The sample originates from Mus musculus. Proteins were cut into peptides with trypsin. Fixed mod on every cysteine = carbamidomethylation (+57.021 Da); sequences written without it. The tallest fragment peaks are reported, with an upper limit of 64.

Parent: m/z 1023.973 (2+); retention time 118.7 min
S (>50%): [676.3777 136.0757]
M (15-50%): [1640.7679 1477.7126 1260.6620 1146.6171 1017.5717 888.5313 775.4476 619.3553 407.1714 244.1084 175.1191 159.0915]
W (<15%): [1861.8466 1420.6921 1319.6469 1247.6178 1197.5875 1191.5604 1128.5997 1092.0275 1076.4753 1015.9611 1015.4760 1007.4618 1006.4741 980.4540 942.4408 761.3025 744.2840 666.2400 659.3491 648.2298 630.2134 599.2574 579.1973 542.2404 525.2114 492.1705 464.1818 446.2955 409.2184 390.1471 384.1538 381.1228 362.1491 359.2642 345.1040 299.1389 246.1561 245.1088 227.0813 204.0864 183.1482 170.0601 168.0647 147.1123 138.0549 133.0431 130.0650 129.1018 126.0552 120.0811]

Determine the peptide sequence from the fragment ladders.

Charge 2+ and m/z 1023.973 put the neutral mass of the precursor at 2045.931 Da.

y ions: C-terminus first, starting mass water plus a proton (19.018):
y1 175.1191: +156.1013 = R
y2 246.1561: +71.0370 = A
y3 409.2184: +163.0623 = Y
y5 619.3553: +210.1369 = a gap, perhaps L/I + P
y6 676.3777: +57.0224 = G
y7 775.4476: +99.0699 = V
y8 888.5313: +113.0837 = L/I
y9 1017.5717: +129.0404 = E
y10 1146.6171: +129.0454 = E
y11 1260.6620: +114.0449 = N
y12 1420.6921: +160.0301 = C(+57.02)
y13 1477.7126: +57.0205 = G
y14 1640.7679: +163.0553 = Y
From the end of the y ladder to the whole peptide (MH+): 406.17 = an unread stretch

b series | from N-terminus | start H+ (1.007):
b2 244.1084: +243.1011 = a gap, perhaps D + Q, or E + N, or G + W
b3 407.1714: +163.0630 = Y

Combined: <243.1011>YYGCNEELVG<210.1369>YAR. These steps give only the mass of each gap. Leu and Ile weigh the same, so both are written L.

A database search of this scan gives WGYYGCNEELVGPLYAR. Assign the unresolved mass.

- WG: calculated 243.101, observed 243.1011
- PL: calculated 210.137, observed 210.1369
Calculated mass 2045.931 Da; observed 2045.931 Da.

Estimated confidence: almost certain, 99%
Peak identities:
y1	175.1191
y2	246.1561
y3	409.2184
y5	619.3553
y6	676.3777
y7	775.4476
y8	888.5313
y9	1017.5717
y10	1146.6171
y11	1260.6620
y12	1420.6921
y13	1477.7126
y14	1640.7679
b2	244.1084
b3	407.1714
y6-NH3	659.3491
y10-H2O	1128.5997
internal YGC	381.1228
internal GYY	384.1538
immonium C(cam)	133.0431
immonium Y	136.0757
immonium W	159.0915
b2 M+1	245.1088